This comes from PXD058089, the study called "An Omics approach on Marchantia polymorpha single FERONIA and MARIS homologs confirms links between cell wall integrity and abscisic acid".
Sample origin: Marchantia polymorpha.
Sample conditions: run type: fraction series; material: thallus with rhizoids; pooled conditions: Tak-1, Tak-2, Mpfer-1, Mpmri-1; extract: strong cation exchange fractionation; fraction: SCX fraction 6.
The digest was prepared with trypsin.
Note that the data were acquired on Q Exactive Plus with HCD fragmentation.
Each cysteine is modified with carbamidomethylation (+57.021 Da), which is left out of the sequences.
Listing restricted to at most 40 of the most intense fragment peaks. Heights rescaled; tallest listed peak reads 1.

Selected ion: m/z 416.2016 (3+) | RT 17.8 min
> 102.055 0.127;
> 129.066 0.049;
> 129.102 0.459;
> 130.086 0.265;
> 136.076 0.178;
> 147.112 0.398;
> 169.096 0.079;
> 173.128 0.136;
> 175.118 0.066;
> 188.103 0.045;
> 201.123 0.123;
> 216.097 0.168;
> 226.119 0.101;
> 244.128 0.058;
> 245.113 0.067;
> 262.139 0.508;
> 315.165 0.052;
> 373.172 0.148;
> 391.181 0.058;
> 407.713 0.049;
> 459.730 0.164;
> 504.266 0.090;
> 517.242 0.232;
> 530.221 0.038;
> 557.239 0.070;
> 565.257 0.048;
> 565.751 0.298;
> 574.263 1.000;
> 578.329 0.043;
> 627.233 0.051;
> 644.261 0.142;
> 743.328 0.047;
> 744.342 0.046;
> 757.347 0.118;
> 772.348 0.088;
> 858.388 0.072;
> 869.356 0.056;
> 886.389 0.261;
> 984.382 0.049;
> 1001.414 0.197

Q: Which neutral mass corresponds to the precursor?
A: 1245.583 Da, the result of (m/z minus 1.00728) times 3.

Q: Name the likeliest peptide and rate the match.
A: VNDREELEDK, near certain, 99%

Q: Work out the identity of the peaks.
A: 102.055 imm E, 129.102 y1-H2O, 130.086 y1-NH3, 147.112 y1, 244.128 y2-H2O, 245.113 y2-NH3, 262.139 y2, 373.172 y3-H2O, 391.181 y3, 459.730 y7²⁺, 504.266 y4, 517.242 y8²⁺, 530.221 int. DREE, 565.257 y9-H2O²⁺, 565.751 y9-NH3²⁺, 574.263 y9²⁺, 743.328 b6, 744.342 y6-H2O

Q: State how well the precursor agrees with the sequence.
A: The calculated value is m/z 416.2018, and the resulting error is -0.6 ppm.